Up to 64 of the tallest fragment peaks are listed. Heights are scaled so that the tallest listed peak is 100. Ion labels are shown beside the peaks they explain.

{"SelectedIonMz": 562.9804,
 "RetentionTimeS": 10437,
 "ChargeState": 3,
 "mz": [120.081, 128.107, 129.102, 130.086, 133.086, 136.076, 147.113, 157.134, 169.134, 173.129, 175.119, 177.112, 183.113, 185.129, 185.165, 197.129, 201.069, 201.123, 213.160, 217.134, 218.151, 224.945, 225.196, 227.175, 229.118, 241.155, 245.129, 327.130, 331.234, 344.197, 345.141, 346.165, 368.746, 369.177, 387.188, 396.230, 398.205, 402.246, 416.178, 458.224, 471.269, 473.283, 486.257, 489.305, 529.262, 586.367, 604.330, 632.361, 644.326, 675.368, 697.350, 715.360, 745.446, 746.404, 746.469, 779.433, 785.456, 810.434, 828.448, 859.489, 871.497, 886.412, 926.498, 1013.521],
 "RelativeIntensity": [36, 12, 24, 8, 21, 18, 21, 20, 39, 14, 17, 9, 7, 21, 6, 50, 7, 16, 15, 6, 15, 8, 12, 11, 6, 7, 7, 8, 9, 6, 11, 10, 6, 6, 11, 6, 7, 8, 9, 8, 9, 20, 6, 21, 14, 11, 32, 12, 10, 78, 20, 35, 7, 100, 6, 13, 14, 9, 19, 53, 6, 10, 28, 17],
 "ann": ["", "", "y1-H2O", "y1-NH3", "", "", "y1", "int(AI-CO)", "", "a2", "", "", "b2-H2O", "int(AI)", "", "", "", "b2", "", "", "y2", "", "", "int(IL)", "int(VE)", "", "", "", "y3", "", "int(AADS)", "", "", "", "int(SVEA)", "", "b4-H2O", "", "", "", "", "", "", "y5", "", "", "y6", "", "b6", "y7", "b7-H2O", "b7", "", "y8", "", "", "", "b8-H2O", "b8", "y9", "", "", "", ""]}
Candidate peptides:
1. VTQSVEAILAADSAIAK, secure
Precursor mass error: -0.4 ppm | Bond coverage: 11 of 16 | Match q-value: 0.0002

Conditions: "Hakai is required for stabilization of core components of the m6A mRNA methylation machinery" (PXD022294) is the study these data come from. Sample origin: Drosophila melanogaster. Experimental condition: strain: S2R+; material: cells; genotype: control knockdown (lacZ dsRNA). The enzyme used for digestion was trypsin. The instrument was Q Exactive Plus, and the fragmentation method was HCD.